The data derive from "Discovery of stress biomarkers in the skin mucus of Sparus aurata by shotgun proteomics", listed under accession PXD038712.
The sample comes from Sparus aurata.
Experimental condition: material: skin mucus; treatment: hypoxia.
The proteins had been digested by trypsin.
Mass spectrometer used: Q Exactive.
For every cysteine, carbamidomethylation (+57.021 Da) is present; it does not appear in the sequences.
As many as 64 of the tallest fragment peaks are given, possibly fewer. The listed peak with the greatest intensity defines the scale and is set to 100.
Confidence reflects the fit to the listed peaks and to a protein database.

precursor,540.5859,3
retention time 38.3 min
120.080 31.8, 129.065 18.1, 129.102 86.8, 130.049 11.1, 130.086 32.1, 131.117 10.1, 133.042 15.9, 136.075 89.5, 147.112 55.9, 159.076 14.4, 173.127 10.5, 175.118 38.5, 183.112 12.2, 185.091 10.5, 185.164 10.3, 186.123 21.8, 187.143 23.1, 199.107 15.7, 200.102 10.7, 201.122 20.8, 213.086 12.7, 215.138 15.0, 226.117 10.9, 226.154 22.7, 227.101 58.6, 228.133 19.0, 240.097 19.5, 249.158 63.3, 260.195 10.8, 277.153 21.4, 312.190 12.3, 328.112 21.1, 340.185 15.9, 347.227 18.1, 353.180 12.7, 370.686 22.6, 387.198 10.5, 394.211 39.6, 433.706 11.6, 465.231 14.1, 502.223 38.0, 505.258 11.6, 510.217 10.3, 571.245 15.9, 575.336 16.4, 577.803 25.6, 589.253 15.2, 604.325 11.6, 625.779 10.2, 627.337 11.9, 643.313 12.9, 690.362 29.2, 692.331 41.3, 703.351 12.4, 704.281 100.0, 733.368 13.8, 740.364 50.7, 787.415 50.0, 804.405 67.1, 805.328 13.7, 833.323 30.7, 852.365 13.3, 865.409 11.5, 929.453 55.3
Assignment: RETDSDEPDDLSLK
ID confidence: very high, 99%
Modifications: none | Elemental formula: C65H106N18O30 | Mass error: +2.2 ppm | Intensity explained: 36% | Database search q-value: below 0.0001 | Order not fixed by the main ion series: R1-T3, D10-L11
Labelled peaks:
  704.28 b(6)
  129.10 y(1)-H2O
  147.11 y(1)
  787.42 y(7)
  394.21 y(7)^2+
  502.22 b(4)
  130.09 y(1)-NH3
  833.32 b(7)
  690.36 y(6)
  328.11 int. PDD
  347.23 y(3)
  575.34 y(5)
  571.25 b(5)-H2O
  589.25 b(5)
  805.33 a(7)
  260.20 y(2)
  387.20 b(3)